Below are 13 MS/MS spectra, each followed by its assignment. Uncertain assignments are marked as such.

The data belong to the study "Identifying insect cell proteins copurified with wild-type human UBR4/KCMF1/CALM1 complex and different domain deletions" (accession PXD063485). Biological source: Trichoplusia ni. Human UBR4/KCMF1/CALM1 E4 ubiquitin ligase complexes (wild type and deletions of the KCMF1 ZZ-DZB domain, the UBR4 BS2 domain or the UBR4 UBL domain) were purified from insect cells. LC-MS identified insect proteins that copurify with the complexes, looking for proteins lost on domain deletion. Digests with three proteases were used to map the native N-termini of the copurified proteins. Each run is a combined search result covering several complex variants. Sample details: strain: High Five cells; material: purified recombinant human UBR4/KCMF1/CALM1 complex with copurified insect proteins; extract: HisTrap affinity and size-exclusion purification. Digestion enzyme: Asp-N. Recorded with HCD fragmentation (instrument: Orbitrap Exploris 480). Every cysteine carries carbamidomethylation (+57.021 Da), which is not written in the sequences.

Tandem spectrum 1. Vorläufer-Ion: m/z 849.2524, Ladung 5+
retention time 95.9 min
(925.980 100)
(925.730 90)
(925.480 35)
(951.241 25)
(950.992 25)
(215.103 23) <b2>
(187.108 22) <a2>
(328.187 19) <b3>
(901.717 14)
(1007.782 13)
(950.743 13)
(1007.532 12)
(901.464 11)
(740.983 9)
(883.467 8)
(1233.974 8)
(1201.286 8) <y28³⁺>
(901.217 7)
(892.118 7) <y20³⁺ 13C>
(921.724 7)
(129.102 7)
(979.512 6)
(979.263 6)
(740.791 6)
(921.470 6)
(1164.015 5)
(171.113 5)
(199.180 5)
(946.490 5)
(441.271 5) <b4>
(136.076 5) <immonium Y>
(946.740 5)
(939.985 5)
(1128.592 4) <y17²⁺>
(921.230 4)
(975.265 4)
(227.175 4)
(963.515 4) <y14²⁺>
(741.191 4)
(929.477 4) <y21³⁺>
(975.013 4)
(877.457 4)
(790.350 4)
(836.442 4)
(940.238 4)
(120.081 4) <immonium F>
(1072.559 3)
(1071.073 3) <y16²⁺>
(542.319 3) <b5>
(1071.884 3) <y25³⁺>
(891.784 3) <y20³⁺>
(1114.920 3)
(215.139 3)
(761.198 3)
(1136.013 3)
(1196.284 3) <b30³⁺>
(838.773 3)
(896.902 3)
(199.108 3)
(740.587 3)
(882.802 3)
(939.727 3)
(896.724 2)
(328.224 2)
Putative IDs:
  DVIITPPYKVDNVLCEKDSKSYNYIKKFVERHWR with an M+2 precursor, probability 85%
  DVIITPPYKVDN[+0.9840]VLCEKDSKSYNYIKKFVERHWR with an M+1 precursor, probability 5%
Formula: C194H299N51O54S; Calculated monoisotopic mass: 4239.1939 Da; Matched intensity: 19%

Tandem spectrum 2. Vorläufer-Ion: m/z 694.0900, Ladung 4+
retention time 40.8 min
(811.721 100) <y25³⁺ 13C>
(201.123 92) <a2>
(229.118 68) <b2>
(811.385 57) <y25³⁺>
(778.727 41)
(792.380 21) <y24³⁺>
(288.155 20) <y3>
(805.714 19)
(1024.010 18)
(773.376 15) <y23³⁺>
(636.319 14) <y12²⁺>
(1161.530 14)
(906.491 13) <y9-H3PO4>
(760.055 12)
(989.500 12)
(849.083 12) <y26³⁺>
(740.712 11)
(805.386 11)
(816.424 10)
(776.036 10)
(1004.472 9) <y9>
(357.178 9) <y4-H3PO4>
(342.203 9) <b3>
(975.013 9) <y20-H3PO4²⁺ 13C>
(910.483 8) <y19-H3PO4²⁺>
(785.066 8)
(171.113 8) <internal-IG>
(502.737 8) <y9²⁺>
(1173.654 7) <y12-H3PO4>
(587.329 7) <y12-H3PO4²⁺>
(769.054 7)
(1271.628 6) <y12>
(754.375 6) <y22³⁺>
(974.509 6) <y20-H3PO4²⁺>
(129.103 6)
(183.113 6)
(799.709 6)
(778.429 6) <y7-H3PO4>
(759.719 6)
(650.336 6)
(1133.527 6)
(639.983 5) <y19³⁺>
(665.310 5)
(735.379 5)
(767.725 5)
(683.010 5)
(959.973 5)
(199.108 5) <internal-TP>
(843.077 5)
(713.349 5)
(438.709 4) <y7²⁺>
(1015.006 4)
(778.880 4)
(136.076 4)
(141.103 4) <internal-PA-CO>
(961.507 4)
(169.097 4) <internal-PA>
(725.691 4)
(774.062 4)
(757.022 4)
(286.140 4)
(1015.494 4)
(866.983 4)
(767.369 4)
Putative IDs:
  DLIGGGSQQSASRSGTPAVGAHRKS[+79.9663]PTA, probability 90%
Formula: C110H186N39O43P; Calculated monoisotopic mass: 2772.3304 Da; Precursor mass error: +0.2 ppm; Matched intensity: 65%

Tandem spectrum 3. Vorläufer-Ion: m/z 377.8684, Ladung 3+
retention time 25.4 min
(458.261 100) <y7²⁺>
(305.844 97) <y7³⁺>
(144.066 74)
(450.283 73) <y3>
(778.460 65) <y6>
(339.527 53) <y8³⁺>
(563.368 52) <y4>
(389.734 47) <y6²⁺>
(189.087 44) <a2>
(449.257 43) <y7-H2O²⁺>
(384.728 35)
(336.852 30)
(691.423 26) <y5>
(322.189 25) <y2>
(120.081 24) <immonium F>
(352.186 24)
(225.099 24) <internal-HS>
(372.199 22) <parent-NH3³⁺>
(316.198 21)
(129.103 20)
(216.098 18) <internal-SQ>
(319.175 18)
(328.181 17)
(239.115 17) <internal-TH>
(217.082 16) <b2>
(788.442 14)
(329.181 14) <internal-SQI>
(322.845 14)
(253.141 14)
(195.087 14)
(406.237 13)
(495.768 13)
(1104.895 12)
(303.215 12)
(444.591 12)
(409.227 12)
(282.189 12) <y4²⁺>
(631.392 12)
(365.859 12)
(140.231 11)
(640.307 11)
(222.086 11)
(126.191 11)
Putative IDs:
  DTHSQIKRF, probability 99%
Formula: C49H78N16O15; Calculated monoisotopic mass: 1130.5833 Da; Precursor mass error: +0.1 ppm; Matched intensity: 64%

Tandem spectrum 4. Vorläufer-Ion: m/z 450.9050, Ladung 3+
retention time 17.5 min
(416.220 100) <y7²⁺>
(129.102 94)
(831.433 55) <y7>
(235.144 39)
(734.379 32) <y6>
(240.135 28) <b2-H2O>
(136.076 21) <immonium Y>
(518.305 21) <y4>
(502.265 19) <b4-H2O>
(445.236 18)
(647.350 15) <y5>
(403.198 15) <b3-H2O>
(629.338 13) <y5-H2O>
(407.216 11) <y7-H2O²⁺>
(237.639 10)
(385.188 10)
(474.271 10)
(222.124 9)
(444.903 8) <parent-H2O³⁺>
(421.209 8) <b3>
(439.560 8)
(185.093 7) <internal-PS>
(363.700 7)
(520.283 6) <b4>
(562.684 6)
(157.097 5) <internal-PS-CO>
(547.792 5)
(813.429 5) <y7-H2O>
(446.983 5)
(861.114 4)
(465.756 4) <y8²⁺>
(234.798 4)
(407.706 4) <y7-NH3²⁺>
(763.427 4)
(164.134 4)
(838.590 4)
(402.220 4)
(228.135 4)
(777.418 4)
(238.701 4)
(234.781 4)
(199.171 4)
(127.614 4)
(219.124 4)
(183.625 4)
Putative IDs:
  EKYVPSEQRKS, probability 99%
Formula: C58H95N17O20; Calculated monoisotopic mass: 1349.6939 Da; Precursor mass error: -0.6 ppm; Matched intensity: 58%

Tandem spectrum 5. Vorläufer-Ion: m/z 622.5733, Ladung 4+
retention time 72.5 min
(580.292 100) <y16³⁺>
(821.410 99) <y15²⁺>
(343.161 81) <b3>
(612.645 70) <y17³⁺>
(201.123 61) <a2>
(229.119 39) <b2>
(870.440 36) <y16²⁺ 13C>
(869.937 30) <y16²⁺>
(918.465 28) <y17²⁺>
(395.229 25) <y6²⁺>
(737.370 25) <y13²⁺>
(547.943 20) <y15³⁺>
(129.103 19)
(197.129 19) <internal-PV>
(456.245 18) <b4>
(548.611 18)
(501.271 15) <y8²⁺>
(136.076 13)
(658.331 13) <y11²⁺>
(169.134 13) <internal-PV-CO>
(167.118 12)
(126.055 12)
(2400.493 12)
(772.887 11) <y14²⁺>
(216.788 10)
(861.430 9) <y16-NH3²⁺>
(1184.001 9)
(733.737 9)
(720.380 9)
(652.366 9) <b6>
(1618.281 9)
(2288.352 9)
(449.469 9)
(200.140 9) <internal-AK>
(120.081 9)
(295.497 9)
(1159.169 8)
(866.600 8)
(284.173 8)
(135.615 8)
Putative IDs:
  DLNIPVPPPASAANEPN[+0.9840]AKRQRM, probability 95%
Formula: C106H175N33O34S; Calculated monoisotopic mass: 2486.2700 Da; Precursor mass error: -2.4 ppm; Matched intensity: 78%

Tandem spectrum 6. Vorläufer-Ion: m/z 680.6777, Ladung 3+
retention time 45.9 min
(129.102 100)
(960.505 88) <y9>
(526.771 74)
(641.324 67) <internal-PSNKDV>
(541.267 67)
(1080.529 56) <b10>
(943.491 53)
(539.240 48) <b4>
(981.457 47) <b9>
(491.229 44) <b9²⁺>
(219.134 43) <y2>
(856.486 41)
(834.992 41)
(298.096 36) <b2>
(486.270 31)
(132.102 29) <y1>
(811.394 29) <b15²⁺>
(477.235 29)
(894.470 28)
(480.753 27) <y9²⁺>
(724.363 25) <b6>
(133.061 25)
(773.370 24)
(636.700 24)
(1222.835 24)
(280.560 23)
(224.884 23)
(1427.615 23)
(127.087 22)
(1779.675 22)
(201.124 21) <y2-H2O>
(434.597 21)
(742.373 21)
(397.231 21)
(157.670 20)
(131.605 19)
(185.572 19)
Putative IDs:
  HCIQKGGAEVPSNKDVTSL, probability 90%
Formula: C85H142N26O30S; Calculated monoisotopic mass: 2039.0106 Da; Precursor mass error: +0.3 ppm; Matched intensity: 41%

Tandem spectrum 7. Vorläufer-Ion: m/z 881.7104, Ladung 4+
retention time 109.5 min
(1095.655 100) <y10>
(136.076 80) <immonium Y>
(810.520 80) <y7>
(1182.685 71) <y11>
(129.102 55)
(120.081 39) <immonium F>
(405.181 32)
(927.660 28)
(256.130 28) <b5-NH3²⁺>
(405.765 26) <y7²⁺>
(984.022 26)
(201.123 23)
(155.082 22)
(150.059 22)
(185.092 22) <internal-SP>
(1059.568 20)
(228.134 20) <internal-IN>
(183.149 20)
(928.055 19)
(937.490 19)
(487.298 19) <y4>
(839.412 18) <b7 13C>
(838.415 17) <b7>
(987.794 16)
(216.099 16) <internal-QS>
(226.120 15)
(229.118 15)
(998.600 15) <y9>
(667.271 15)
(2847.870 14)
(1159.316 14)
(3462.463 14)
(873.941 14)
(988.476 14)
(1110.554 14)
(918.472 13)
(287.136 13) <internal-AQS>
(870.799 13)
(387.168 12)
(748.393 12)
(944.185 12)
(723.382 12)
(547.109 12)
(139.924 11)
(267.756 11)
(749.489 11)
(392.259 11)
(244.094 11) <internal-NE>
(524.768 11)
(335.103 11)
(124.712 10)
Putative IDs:
  DVKNAFYVGNYQQAINEAQSVSPSTPLIALQR with an M+2 precursor, probability 55%

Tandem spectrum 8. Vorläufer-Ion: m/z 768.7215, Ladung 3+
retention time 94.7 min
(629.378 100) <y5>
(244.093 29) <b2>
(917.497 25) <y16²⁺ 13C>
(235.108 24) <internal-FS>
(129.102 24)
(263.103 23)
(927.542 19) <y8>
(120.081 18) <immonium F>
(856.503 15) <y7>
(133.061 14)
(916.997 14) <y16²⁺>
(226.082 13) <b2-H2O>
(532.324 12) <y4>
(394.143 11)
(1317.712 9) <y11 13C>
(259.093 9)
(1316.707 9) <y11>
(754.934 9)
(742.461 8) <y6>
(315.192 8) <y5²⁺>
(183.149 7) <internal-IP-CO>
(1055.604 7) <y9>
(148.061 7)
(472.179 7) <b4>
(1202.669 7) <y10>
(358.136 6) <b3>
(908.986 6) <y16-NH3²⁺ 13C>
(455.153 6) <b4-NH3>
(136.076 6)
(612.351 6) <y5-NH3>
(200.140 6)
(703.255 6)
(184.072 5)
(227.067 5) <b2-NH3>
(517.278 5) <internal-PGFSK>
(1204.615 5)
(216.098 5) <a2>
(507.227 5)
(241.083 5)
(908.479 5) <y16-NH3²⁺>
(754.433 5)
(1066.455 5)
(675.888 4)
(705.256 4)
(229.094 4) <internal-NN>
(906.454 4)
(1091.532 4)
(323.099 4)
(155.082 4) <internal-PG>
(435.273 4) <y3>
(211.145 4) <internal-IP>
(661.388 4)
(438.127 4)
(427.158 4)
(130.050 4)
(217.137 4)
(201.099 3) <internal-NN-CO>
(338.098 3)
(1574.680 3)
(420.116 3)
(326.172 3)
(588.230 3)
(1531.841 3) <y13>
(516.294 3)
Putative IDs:
  DQNNPGFSKNFQANIPPRFL, probability 99%
Formula: C104H154N30O30; Calculated monoisotopic mass: 2303.1447 Da; Precursor mass error: -0.9 ppm; Matched intensity: 66%

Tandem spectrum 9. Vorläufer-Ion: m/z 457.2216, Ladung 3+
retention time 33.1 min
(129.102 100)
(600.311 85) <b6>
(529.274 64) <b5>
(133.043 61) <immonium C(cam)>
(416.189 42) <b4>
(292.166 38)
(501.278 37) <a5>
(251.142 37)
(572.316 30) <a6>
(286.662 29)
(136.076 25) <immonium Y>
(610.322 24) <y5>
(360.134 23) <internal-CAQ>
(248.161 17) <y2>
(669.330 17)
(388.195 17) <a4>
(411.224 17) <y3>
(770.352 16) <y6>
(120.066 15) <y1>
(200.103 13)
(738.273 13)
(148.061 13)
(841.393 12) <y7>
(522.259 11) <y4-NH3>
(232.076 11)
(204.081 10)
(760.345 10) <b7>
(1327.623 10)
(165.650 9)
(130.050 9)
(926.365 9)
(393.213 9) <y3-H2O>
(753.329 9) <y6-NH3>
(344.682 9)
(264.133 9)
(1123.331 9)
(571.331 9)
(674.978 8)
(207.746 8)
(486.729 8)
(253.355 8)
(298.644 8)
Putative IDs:
  GRDSLACAQYKT, probability 99%
Formula: C56H92N18O20S; Calculated monoisotopic mass: 1368.6456 Da; Precursor mass error: -1.9 ppm; Matched intensity: 57%

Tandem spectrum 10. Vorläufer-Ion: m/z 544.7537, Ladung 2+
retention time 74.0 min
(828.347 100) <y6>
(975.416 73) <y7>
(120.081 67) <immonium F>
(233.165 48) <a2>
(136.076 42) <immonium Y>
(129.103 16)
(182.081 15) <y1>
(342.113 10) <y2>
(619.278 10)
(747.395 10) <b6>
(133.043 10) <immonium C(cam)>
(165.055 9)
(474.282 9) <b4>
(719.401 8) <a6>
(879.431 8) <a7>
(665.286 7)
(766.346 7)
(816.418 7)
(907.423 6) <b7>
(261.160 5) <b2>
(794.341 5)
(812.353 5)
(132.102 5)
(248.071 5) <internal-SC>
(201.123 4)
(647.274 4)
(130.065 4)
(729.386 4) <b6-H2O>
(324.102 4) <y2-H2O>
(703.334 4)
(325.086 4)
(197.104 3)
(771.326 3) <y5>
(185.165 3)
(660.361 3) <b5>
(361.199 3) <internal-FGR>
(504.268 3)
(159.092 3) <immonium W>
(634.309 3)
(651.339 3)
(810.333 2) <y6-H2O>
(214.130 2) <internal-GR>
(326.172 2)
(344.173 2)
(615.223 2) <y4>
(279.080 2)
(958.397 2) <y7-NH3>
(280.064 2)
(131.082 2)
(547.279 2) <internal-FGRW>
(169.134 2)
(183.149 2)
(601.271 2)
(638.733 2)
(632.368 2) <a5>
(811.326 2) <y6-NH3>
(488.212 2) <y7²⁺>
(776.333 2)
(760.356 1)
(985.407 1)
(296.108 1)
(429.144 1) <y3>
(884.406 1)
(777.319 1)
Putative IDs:
  LFGRWSCY, probability 99%
Formula: C51H69N13O12S; Calculated monoisotopic mass: 1087.4909 Da; Precursor mass error: +1.8 ppm; Matched intensity: 77%

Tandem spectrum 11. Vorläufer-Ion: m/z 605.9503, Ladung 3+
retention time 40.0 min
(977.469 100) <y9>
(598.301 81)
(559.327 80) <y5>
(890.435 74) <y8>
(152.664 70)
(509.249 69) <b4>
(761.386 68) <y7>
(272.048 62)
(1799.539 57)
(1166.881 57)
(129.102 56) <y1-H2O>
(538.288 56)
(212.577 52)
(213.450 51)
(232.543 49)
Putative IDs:
  DKHQMAQSEDSPIAMK, probability 90%
Formula: C74H122N22O27S2; Calculated monoisotopic mass: 1814.8291 Da; Precursor mass error: -0.0 ppm; Matched intensity: 46%

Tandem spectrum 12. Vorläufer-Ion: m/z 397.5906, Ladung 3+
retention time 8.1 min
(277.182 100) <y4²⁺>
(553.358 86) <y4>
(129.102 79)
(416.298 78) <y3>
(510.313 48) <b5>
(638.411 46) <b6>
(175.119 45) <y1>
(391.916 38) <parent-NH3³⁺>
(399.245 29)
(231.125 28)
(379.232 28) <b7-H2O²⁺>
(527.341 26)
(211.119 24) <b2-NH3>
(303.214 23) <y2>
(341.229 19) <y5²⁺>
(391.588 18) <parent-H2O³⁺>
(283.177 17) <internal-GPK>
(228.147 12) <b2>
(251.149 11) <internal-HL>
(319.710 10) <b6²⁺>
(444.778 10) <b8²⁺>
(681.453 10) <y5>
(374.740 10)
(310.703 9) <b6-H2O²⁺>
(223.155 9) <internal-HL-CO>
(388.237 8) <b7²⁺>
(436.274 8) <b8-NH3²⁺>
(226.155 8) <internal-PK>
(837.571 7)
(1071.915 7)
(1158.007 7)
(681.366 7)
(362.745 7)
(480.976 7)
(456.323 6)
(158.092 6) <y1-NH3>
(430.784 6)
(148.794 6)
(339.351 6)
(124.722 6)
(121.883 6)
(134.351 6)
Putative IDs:
  ARGPKKHLKR, probability 99%
Formula: C52H95N21O11; Calculated monoisotopic mass: 1189.7520 Da; Precursor mass error: -1.7 ppm; Matched intensity: 73%

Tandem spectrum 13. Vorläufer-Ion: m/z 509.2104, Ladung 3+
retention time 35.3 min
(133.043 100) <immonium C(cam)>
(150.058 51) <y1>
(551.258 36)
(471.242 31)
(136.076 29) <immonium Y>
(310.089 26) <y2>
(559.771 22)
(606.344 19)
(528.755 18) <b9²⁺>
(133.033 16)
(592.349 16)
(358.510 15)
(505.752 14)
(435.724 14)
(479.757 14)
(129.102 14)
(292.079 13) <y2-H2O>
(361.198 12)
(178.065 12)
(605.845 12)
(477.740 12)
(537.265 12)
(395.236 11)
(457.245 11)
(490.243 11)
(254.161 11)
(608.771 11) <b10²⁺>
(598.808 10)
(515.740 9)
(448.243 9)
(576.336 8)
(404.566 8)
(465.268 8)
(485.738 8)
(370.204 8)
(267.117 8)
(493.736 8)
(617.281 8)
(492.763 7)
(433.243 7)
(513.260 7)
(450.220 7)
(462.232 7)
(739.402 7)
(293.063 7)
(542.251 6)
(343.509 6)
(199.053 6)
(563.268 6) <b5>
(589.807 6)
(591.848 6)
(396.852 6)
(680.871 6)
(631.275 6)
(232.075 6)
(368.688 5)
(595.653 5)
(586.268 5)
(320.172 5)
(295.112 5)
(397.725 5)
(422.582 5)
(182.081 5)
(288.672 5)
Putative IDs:
  DPRHGKYMACCM, probability 90%
Formula: C61H96N20O18S4; Calculated monoisotopic mass: 1524.6094 Da; Precursor mass error: -0.0 ppm; Matched intensity: 31%